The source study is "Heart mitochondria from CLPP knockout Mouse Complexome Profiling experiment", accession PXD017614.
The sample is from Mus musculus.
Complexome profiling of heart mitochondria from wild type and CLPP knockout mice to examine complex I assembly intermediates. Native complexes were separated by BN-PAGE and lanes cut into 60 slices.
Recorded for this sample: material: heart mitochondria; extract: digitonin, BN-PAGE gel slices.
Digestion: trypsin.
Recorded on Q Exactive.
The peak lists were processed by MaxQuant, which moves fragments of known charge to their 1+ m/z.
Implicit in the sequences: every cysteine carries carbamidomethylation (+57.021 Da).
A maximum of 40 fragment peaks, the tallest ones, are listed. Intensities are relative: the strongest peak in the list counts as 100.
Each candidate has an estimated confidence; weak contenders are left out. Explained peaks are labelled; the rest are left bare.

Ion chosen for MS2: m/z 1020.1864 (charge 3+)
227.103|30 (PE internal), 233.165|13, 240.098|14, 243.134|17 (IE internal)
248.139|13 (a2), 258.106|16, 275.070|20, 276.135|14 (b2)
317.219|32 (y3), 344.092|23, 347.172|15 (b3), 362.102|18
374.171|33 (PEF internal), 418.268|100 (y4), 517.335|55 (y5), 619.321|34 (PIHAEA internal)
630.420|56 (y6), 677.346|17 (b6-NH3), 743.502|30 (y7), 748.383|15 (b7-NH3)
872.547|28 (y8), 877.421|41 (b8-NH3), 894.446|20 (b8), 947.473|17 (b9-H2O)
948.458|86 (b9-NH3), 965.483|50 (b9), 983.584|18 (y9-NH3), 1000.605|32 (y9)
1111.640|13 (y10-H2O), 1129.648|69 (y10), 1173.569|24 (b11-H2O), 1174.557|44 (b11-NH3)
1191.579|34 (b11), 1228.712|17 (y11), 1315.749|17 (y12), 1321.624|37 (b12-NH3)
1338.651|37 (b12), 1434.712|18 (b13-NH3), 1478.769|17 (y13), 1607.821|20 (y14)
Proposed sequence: QFAPIHAEAPEFIEM[Dioxidation]SVEQEILVTGIK - fairly high
Formula: C138H216N32O44S; Explained intensity: 91%; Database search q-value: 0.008; Neutral mass: 3057.537 Da; Residues the ladder does not order: Q1-F2, P4-E8, P10-E11, G25-K27